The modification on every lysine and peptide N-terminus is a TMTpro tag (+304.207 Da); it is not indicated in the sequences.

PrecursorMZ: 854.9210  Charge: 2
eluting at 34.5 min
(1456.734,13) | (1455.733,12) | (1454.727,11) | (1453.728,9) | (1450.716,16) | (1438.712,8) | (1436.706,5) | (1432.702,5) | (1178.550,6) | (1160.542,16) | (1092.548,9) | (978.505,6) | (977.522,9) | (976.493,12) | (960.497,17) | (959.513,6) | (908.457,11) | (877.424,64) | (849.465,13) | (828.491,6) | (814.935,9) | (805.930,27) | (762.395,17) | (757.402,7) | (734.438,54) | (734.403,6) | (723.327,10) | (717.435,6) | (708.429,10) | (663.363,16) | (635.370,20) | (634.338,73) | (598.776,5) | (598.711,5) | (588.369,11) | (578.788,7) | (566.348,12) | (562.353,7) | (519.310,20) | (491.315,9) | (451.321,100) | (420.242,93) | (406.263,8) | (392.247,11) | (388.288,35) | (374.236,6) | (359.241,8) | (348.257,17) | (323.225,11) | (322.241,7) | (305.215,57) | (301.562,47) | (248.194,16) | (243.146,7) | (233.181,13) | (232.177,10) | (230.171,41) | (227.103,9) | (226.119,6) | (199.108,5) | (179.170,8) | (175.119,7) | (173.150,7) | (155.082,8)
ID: DVDQDVS[+79.9663]DK (0.99)
Calculated mass: 1707.8214 Da | Error: +3.6 ppm | Matched intensity: 56% | Bond coverage: 8 of 8 | Organism: Mus musculus | Observed mass: 1707.827 Da | Order not fixed by the main ion series: none
Ion assignments:
* 305.22 = intact tag
* 392.25 = a1
* 420.24 = b1
* 451.32 = y1
* 491.32 = a2
* 519.31 = b2
* 566.35 = y2
* 634.34 = b3
* 635.37 = y3-H3PO4
* 734.40 = a4
* 734.44 = y4-H3PO4
* 762.40 = b4
* 805.93 = prec-H3PO4^2
* 849.47 = y5-H3PO4
* 877.42 = b5
* 976.49 = b6
* 977.52 = y6-H3PO4
* 1092.55 = y7-H3PO4
* 1160.54 = b8-H3PO4

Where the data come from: Organism of origin: Mus musculus. Brains lysed, digested, labeled with 16 TMT tags and pooled; basic pH RP fractionation, 95% phosphopeptide enrichment and 5% whole proteome; nano-LC 2.5 h (proteome) or 4 h (phospho) gradient on Q Exactive HF. Protease used: trypsin. Fragment spectra were generated by HCD and measured on Q Exactive HF.